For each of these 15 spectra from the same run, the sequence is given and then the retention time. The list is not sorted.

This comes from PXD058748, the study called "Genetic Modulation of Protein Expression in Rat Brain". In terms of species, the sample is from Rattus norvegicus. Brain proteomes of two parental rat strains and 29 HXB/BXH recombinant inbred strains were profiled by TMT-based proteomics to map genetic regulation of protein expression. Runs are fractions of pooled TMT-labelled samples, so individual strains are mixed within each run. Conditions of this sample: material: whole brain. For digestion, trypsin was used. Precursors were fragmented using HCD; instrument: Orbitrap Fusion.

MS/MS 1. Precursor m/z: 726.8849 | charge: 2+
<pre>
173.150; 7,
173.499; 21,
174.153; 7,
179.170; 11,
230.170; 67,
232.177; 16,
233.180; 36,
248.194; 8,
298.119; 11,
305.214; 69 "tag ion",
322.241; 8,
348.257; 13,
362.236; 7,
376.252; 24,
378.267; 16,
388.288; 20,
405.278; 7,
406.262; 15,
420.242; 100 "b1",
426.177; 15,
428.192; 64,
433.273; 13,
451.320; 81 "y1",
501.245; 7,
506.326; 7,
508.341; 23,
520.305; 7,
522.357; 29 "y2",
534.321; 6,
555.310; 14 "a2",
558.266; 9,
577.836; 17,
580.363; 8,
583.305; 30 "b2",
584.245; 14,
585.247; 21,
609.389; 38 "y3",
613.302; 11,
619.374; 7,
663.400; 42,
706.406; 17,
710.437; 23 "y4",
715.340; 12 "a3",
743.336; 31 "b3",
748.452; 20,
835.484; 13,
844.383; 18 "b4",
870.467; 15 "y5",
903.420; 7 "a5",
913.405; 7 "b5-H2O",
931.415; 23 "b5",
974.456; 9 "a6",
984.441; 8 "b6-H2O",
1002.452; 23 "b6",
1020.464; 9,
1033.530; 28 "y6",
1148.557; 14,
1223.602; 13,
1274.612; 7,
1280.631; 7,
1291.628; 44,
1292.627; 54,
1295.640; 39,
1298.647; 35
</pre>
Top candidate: [TMTpro]-DYC[Carbamidomethyl]TSAK[TMTpro]
Confidence in the match: 0.99
Lower-ranked matches: none in contention
Eluted at 21.4 min

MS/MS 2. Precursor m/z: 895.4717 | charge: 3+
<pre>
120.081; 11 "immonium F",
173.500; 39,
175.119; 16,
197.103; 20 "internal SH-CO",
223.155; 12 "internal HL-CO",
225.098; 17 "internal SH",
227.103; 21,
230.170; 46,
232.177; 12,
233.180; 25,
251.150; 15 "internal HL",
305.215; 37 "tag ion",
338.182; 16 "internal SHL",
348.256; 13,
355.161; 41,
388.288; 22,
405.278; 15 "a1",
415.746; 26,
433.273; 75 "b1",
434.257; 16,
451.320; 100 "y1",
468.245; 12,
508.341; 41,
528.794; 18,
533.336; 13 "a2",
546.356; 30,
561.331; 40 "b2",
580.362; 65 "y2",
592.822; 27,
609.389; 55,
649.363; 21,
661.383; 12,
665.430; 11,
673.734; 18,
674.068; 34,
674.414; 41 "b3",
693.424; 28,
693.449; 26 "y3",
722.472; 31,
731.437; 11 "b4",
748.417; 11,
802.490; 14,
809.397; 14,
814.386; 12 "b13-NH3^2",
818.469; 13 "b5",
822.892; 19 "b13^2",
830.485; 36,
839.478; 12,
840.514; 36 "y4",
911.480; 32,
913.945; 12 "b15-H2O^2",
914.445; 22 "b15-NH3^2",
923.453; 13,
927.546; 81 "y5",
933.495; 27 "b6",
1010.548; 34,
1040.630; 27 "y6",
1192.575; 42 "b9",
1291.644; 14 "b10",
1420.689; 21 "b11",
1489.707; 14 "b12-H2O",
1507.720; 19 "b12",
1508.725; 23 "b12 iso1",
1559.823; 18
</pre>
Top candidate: [TMTpro]-QQLGSDSGDVESHLSFLEK[TMTpro]
Confidence in the match: 0.99
Lower-ranked matches: none in contention
Eluted at 80.6 min

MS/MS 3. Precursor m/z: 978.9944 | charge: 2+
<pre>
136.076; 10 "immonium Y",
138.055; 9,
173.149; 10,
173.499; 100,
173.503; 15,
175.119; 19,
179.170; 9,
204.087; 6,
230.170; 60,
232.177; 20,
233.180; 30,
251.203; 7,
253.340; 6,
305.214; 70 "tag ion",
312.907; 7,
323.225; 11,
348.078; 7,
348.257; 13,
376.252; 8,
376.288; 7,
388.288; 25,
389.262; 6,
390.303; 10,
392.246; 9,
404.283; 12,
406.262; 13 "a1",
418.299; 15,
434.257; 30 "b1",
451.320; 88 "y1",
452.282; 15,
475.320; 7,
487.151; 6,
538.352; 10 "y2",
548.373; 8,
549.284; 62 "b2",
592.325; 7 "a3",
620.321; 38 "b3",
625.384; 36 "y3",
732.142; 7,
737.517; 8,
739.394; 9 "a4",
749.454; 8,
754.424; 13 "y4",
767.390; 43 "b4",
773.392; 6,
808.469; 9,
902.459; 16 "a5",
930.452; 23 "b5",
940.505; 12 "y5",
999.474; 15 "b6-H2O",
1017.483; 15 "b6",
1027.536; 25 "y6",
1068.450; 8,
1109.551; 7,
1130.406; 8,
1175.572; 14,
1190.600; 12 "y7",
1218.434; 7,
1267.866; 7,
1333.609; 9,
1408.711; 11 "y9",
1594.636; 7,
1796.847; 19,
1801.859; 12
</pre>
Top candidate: [TMTpro]-EDAFYSWESSK[TMTpro]
Confidence in the match: 0.99
Lower-ranked matches: none in contention
Eluted at 72.1 min

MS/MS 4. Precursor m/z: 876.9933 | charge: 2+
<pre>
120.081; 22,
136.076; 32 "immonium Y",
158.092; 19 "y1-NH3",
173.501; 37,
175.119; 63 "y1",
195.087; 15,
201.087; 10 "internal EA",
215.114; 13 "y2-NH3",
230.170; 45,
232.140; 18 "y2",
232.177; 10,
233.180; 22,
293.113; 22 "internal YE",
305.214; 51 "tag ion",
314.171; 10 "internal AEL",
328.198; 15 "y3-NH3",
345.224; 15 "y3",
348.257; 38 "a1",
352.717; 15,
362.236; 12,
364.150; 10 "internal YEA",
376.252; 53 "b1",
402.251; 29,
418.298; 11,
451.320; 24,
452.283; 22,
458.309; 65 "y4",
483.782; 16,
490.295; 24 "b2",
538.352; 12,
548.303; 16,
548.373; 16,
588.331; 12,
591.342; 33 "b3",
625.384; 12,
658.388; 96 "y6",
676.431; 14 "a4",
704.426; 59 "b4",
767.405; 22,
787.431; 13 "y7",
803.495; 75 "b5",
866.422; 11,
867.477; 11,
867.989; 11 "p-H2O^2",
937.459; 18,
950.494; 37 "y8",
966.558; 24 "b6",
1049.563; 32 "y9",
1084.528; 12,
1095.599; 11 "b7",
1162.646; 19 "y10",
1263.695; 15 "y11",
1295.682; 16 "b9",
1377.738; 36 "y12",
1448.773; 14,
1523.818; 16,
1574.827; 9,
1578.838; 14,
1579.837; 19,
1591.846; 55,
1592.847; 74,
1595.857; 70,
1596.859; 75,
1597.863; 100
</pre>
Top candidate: [TMTpro]-ANTLVYEAELLGR
Confidence in the match: 0.99
Lower-ranked matches: none in contention
Eluted at 92.0 min

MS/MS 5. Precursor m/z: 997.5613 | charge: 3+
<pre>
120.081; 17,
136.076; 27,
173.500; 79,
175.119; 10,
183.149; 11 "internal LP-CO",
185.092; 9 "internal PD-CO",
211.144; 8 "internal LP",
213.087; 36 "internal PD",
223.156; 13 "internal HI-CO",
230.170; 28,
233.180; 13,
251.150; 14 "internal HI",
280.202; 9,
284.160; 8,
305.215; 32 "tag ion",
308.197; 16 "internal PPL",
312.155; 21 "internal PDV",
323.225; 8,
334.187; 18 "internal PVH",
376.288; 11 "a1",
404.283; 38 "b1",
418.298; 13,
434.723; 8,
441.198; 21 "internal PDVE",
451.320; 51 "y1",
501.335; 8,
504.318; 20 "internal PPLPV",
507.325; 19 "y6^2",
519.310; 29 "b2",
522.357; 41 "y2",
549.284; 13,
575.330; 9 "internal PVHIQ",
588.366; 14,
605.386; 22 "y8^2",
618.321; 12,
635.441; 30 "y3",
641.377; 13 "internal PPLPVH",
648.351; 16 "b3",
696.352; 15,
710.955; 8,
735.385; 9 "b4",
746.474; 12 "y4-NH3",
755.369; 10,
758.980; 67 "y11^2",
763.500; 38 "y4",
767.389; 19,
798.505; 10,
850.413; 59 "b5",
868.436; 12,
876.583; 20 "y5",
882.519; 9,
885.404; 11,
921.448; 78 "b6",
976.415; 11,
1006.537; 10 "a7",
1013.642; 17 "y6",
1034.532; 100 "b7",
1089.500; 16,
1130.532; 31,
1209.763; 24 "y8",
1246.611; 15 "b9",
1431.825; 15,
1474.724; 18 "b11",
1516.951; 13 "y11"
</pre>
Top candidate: [TMTpro]-VDESDALPDVEPPLPVHIQIAK[TMTpro]
Confidence in the match: 0.99
Lower-ranked matches: none in contention
Eluted at 93.3 min

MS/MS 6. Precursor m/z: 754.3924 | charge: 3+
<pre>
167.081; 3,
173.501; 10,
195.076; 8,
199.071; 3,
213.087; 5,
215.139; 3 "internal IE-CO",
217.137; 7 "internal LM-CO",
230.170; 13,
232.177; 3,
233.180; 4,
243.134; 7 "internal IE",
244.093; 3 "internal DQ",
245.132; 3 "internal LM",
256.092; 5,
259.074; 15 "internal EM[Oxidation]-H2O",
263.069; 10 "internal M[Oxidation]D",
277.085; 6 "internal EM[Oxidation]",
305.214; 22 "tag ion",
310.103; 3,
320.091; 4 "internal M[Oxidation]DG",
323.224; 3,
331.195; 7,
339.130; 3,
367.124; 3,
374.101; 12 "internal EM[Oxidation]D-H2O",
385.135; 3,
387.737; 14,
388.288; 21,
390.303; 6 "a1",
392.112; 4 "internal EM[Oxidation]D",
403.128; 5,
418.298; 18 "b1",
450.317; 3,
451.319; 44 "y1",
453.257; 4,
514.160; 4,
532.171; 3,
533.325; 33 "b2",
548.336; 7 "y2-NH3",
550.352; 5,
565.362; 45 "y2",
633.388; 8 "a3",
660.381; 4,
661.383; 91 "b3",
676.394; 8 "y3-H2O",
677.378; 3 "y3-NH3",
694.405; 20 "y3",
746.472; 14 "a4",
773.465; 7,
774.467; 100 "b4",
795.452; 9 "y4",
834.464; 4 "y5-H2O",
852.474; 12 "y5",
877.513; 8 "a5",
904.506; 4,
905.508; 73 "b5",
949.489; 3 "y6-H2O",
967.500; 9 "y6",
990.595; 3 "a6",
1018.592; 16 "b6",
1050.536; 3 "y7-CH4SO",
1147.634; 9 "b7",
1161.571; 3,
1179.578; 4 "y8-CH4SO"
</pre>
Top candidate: [TMTpro]-IDQLMIEM[Oxidation]DGTENK[TMTpro]
Confidence in the match: 0.99
Lower-ranked matches: none in contention
Eluted at 74.0 min

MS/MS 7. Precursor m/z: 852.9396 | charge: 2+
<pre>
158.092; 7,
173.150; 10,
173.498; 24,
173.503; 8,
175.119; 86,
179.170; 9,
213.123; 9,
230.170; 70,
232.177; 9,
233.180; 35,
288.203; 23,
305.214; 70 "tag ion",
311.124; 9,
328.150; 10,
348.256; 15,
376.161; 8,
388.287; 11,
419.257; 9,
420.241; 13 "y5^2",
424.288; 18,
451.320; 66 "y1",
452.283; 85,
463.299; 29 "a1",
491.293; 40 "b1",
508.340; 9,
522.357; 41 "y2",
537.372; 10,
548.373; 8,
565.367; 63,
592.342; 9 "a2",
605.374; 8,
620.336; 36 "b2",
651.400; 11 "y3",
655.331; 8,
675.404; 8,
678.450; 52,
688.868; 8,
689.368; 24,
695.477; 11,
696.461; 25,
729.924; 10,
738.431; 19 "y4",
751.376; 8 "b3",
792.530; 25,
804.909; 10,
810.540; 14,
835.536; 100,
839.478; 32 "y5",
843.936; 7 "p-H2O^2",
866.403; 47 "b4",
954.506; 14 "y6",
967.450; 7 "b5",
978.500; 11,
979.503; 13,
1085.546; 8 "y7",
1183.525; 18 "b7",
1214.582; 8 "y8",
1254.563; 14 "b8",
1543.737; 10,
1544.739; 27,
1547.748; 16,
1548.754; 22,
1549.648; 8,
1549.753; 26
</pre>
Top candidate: [TMTpro]-WEMDTSEAK[TMTpro]
Confidence in the match: 0.99
Lower-ranked matches: none in contention
Eluted at 50.4 min

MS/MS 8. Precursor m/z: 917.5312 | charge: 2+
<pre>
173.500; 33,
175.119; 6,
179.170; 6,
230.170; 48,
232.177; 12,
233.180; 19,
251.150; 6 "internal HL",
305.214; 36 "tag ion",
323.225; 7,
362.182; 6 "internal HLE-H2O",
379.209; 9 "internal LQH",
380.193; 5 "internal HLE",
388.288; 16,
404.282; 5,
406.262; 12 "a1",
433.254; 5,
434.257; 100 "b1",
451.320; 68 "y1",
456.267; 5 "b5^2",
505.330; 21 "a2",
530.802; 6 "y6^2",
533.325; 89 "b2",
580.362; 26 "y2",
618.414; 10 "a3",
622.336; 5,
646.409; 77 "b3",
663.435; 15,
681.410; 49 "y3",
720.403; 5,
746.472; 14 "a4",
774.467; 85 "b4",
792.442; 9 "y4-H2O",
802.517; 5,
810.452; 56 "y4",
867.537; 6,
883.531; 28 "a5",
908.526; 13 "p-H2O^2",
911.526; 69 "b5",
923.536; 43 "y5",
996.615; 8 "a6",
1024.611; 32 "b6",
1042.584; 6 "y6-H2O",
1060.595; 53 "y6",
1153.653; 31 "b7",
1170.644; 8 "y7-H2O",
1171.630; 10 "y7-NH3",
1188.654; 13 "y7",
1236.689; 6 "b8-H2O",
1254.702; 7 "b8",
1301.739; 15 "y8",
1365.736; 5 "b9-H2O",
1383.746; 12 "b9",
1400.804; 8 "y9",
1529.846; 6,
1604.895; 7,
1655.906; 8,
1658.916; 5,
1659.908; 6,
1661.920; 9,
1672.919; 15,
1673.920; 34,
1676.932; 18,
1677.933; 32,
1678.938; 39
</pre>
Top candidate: [TMTpro]-EVLQHLETEK[TMTpro]
Confidence in the match: 0.99
Lower-ranked matches: none in contention
Eluted at 57.6 min

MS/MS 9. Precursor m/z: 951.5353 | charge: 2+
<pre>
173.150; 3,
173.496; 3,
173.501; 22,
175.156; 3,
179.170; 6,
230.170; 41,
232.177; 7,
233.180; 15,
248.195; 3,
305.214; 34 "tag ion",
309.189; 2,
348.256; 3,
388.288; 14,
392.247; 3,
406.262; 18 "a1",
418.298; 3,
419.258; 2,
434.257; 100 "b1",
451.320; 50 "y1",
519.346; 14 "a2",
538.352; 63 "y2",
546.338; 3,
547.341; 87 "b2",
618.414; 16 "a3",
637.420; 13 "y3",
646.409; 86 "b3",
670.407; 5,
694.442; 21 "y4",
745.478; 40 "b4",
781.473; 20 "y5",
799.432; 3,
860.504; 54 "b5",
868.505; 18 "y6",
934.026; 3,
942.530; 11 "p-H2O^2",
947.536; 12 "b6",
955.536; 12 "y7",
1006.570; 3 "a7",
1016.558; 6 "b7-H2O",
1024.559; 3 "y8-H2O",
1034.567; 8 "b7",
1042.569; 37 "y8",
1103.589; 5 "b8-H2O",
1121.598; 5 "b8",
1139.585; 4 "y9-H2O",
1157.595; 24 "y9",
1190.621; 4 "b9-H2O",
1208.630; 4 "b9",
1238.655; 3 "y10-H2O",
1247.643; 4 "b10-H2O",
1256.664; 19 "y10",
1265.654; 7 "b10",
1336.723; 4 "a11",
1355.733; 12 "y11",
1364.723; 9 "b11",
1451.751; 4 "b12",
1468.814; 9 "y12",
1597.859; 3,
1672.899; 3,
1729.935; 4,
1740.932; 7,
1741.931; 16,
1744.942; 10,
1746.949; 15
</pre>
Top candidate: [TMTpro]-ELVVDSSSSGVSK[TMTpro]
Confidence in the match: 0.99
Lower-ranked matches: none in contention
Eluted at 47.5 min

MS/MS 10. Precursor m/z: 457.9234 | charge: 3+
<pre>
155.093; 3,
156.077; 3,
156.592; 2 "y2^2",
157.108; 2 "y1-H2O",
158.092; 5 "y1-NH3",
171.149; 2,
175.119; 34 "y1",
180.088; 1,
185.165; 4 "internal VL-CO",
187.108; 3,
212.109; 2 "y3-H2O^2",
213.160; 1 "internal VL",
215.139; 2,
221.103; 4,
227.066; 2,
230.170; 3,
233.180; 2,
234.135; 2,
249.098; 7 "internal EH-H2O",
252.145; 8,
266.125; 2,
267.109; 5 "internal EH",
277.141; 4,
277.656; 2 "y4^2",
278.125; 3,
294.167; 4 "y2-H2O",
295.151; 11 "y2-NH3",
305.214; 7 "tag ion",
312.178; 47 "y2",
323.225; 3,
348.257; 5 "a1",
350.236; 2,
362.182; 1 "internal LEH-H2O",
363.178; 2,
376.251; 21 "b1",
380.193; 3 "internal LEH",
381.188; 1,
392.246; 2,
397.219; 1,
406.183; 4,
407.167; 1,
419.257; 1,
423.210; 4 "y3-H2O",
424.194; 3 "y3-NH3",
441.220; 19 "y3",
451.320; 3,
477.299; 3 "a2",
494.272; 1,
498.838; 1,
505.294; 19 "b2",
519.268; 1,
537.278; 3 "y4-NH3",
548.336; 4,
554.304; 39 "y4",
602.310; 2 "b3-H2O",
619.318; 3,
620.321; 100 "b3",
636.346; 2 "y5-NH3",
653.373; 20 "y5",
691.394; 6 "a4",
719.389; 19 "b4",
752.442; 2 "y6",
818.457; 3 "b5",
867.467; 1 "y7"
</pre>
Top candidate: [TMTpro]-AEDVVLEHR
Confidence in the match: 0.99
Lower-ranked matches: none in contention
Eluted at 28.8 min

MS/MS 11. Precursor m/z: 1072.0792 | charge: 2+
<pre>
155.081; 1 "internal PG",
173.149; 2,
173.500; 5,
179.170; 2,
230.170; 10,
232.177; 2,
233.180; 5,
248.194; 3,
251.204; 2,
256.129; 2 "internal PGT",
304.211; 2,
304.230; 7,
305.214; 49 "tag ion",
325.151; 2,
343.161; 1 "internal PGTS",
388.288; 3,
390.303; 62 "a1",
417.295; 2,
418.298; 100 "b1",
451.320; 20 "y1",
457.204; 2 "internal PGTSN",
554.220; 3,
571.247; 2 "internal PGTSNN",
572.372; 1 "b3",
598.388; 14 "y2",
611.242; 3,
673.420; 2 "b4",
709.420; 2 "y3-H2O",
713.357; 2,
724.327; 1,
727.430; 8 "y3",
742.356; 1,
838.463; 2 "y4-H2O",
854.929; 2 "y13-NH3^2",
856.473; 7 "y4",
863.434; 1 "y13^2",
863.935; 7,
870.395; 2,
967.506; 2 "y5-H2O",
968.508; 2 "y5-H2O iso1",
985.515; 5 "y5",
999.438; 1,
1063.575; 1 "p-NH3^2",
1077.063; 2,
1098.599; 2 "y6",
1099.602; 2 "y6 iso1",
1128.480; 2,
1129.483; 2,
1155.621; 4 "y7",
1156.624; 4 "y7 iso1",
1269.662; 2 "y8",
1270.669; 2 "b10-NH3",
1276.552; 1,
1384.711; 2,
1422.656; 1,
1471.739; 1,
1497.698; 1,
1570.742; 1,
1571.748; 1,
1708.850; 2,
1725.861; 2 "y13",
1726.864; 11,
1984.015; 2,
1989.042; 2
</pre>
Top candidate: [TMTpro]-IPGTSNNGLEEEFK[TMTpro]
Confidence in the match: 0.99
Lower-ranked matches: none in contention
Eluted at 72.8 min

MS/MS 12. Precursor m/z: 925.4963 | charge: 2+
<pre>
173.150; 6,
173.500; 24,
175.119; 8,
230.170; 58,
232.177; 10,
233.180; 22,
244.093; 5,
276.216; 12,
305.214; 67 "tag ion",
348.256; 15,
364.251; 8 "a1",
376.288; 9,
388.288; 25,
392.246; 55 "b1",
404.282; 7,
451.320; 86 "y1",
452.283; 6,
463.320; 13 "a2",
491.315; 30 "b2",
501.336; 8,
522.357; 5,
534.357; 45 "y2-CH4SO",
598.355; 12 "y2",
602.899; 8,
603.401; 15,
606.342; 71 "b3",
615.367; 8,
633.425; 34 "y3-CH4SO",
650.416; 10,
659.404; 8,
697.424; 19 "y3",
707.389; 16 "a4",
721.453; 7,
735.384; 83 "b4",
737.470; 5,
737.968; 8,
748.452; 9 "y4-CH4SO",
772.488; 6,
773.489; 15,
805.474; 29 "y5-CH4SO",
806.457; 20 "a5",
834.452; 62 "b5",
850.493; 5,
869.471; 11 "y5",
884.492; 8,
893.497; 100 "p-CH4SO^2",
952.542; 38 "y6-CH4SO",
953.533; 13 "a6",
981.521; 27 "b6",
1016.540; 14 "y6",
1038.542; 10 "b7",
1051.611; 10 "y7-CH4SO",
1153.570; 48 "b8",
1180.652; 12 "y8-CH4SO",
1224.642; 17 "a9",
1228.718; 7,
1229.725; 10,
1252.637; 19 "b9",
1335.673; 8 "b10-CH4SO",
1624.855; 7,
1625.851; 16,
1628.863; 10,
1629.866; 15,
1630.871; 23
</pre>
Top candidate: [TMTpro]-SVDEVFGDVM[Oxidation]K[TMTpro]
Confidence in the match: 0.99
Lower-ranked matches: none in contention
Eluted at 72.1 min

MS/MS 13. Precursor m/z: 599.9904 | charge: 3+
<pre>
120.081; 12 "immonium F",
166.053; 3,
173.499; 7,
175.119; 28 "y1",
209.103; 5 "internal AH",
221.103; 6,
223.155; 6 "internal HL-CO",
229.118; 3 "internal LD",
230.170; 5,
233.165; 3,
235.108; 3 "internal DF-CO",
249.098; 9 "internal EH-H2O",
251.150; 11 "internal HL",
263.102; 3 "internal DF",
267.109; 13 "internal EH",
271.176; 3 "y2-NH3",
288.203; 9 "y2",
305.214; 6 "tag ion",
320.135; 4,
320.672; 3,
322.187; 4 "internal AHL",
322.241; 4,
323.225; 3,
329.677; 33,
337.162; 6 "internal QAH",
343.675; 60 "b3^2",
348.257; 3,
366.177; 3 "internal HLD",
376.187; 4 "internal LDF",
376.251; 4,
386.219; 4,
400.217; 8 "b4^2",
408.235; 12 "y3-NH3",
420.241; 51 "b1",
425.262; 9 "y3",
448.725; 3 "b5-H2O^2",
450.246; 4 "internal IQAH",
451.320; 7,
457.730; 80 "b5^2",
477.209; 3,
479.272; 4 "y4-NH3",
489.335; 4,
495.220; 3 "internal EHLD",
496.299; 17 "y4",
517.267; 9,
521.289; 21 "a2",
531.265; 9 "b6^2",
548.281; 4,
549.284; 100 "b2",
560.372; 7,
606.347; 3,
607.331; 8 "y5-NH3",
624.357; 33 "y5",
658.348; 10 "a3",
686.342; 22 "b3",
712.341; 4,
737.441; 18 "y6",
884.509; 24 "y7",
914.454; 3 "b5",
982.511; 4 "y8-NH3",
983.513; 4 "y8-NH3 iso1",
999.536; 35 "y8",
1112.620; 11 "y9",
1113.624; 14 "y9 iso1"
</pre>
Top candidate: [TMTpro]-DEHLDFIQAHLR
Confidence in the match: 0.99
Lower-ranked matches: none in contention
Eluted at 57.6 min

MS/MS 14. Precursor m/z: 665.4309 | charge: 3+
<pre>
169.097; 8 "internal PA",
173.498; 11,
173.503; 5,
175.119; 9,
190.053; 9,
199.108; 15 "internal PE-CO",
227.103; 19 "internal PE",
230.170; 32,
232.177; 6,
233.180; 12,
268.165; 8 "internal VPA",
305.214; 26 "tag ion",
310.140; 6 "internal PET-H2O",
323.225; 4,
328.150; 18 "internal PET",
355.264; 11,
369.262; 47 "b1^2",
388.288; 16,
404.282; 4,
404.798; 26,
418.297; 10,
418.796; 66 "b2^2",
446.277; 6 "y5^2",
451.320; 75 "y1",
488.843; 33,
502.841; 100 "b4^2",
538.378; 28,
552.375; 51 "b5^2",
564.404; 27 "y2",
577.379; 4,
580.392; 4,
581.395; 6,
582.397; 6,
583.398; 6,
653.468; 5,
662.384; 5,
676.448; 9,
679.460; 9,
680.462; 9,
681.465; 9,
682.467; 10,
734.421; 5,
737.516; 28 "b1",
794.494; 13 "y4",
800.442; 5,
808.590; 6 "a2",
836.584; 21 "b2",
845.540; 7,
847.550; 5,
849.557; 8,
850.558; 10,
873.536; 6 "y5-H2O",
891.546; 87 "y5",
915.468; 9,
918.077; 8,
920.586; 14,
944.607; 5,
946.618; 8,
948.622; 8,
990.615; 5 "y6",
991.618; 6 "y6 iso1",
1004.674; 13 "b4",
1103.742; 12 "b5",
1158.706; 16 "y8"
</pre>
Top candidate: [TMTpro]-K[TMTpro]VPAVPETLK[TMTpro]
Confidence in the match: 0.99
Lower-ranked matches: none in contention
Eluted at 61.0 min

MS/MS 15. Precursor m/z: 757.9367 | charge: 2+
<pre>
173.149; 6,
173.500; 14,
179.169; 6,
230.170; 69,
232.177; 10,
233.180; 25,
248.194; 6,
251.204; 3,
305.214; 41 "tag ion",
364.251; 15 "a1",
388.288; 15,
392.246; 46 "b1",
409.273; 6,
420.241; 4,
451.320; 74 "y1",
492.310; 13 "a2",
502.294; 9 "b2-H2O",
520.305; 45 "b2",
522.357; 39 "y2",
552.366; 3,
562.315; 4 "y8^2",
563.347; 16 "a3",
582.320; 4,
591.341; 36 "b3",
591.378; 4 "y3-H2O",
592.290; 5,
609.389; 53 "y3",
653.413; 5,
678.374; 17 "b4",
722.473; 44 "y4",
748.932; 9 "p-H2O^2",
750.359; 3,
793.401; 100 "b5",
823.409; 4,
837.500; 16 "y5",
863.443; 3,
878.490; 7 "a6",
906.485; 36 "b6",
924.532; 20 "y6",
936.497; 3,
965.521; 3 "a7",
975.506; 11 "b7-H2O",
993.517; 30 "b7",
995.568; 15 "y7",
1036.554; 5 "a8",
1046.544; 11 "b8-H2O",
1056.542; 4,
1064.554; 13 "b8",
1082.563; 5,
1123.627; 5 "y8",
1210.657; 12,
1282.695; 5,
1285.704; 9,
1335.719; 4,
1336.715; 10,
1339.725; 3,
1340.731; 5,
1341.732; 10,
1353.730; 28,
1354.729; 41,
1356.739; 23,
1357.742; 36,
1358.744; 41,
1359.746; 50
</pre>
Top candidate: [TMTpro]-SQASDLSAK[TMTpro]
Confidence in the match: 0.99
Lower-ranked matches: none in contention
Eluted at 23.5 min